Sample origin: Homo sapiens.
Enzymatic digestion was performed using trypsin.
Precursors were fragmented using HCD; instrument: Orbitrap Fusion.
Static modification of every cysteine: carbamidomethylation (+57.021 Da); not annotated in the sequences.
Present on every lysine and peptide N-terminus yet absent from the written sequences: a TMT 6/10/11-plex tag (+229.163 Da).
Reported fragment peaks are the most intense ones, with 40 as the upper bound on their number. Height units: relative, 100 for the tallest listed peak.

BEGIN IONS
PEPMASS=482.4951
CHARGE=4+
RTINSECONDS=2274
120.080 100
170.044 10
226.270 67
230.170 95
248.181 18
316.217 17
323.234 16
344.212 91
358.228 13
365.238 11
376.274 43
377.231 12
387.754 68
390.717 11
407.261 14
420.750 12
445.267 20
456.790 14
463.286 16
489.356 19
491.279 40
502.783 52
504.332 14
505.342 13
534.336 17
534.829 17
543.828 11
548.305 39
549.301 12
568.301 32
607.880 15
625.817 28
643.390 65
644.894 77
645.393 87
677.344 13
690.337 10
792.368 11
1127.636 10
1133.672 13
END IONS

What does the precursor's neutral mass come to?
Using (m/z − 1.00728) × 4, the mass is 1925.951 Da.

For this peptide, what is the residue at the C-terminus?
K = lysine.

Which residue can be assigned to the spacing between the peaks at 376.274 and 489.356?
The gap is 113.082, which matches leucine or isoleucine (L/I), residue mass 113.084.

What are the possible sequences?
1) NFGEDMDDERLK (prob. 99%)

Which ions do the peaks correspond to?
120.080 imm F, 230.170 cleaved tag, 316.217 a_1, 323.234 y_3++, 344.212 b_1, 376.274 y_1, 387.754 y_4++, 445.267 y_5++, 463.286 a_2, 489.356 y_2, 491.279 b_2, 502.783 y_6++, 548.305 b_3, 568.301 y_7++, 625.817 y_8++, 677.344 b_4, 690.337 y_9++, 792.368 b_5

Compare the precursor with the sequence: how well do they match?
Using the theoretical m/z of 482.4962, one obtains an error of -2.4 ppm.

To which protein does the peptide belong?
Polyadenylate-binding protein 1 (PABPC1, P11940), residues 197 to 208 (other genes whose proteins hold it: 1).

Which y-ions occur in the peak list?
y1, y2, y3, y4, y5, y6, y7, y8 and y9.